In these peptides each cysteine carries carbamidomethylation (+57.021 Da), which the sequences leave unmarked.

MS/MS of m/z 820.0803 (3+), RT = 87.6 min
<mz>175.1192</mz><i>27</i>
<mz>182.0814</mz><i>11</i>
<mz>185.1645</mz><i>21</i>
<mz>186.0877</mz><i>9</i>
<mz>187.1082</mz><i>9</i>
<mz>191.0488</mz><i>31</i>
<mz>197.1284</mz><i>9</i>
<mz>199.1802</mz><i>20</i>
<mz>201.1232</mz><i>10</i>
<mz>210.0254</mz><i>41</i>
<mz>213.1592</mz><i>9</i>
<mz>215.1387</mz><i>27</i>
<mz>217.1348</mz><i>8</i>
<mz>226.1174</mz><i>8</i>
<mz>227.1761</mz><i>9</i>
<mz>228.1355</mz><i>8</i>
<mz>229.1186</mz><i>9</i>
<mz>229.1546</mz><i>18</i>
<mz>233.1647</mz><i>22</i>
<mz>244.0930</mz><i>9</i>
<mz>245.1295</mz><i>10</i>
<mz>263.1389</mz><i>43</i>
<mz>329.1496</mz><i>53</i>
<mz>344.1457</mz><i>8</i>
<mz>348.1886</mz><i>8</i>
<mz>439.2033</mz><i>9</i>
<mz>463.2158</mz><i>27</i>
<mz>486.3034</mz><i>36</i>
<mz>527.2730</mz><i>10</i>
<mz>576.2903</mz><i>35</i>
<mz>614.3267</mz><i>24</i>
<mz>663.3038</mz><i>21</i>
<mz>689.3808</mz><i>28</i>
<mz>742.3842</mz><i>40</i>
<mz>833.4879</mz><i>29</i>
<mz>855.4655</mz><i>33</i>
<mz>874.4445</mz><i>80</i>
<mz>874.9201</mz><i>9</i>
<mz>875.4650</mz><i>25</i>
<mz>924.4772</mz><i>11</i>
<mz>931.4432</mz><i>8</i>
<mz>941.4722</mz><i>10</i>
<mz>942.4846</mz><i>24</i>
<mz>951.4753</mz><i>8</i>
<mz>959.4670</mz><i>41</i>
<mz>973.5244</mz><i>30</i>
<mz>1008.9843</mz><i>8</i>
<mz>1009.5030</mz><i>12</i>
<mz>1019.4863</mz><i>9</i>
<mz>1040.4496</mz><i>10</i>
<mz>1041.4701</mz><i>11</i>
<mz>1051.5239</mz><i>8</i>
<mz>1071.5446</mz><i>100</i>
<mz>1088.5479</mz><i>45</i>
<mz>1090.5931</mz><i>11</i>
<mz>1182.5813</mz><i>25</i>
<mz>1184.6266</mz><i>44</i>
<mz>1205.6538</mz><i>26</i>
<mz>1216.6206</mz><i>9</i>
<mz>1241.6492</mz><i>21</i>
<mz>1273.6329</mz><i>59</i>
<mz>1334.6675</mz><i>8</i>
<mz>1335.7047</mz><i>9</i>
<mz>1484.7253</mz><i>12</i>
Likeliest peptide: RQTLDQLSEIGQDVGQLLDNSK as its M+1 isotope
Confidence in the match: 90%
Modifications: none; Formula: C102H173N31O39; Backbone bonds with an ion: 13 of 21; Taxon: Homo sapiens
Peak labels:
<mz>175.1192</mz><i>27</i> ?
<mz>182.0814</mz><i>11</i> ?
<mz>185.1645</mz><i>21</i> ?
<mz>186.0877</mz><i>9</i> internal GQ
<mz>187.1082</mz><i>9</i> ?
<mz>191.0488</mz><i>31</i> ?
<mz>197.1284</mz><i>9</i> internal TL-H2O
<mz>199.1802</mz><i>20</i> internal LL-CO
<mz>201.1232</mz><i>10</i> internal LS
<mz>210.0254</mz><i>41</i> ?
<mz>213.1592</mz><i>9</i> ?
<mz>215.1387</mz><i>27</i> internal TL
<mz>217.1348</mz><i>8</i> ?
<mz>226.1174</mz><i>8</i> ?
<mz>227.1761</mz><i>9</i> internal LL
<mz>228.1355</mz><i>8</i> ?
<mz>229.1186</mz><i>9</i> internal LD
<mz>229.1546</mz><i>18</i> ?
<mz>233.1647</mz><i>22</i> ?
<mz>244.0930</mz><i>9</i> internal DQ
<mz>245.1295</mz><i>10</i> ?
<mz>263.1389</mz><i>43</i> ?
<mz>329.1496</mz><i>53</i> ?
<mz>344.1457</mz><i>8</i> ?
<mz>348.1886</mz><i>8</i> y3+
<mz>439.2033</mz><i>9</i> ?
<mz>463.2158</mz><i>27</i> y4+
<mz>486.3034</mz><i>36</i> ?
<mz>527.2730</mz><i>10</i> b9-H2O++
<mz>576.2903</mz><i>35</i> y5+
<mz>614.3267</mz><i>24</i> b5+
<mz>663.3038</mz><i>21</i> ?
<mz>689.3808</mz><i>28</i> y6+
<mz>742.3842</mz><i>40</i> b6+
<mz>833.4879</mz><i>29</i> ?
<mz>855.4655</mz><i>33</i> b7+
<mz>874.4445</mz><i>80</i> ?
<mz>874.9201</mz><i>9</i> ?
<mz>875.4650</mz><i>25</i> ?
<mz>924.4772</mz><i>11</i> b8-H2O+
<mz>931.4432</mz><i>8</i> ?
<mz>941.4722</mz><i>10</i> b17++
<mz>942.4846</mz><i>24</i> b8+
<mz>951.4753</mz><i>8</i> ?
<mz>959.4670</mz><i>41</i> ?
<mz>973.5244</mz><i>30</i> y9+
<mz>1008.9843</mz><i>8</i> ?
<mz>1009.5030</mz><i>12</i> ?
<mz>1019.4863</mz><i>9</i> ?
<mz>1040.4496</mz><i>10</i> ?
<mz>1041.4701</mz><i>11</i> ?
<mz>1051.5239</mz><i>8</i> ?
<mz>1071.5446</mz><i>100</i> b9+
<mz>1088.5479</mz><i>45</i> y10+
<mz>1090.5931</mz><i>11</i> ?
<mz>1182.5813</mz><i>25</i> ?
<mz>1184.6266</mz><i>44</i> b10+
<mz>1205.6538</mz><i>26</i> ?
<mz>1216.6206</mz><i>9</i> y11+
<mz>1241.6492</mz><i>21</i> b11+
<mz>1273.6329</mz><i>59</i> y12+
<mz>1334.6675</mz><i>8</i> ?
<mz>1335.7047</mz><i>9</i> ?
<mz>1484.7253</mz><i>12</i> b13+

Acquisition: The sample derives from Homo sapiens. Sample details: material: lung tissue; clinical group: lung adenocarcinoma tumor; method: nanoLC-MS/MS, Q Exactive Plus, data-dependent, label-free. Cleavage enzyme: trypsin. Fragment ions were generated by HCD.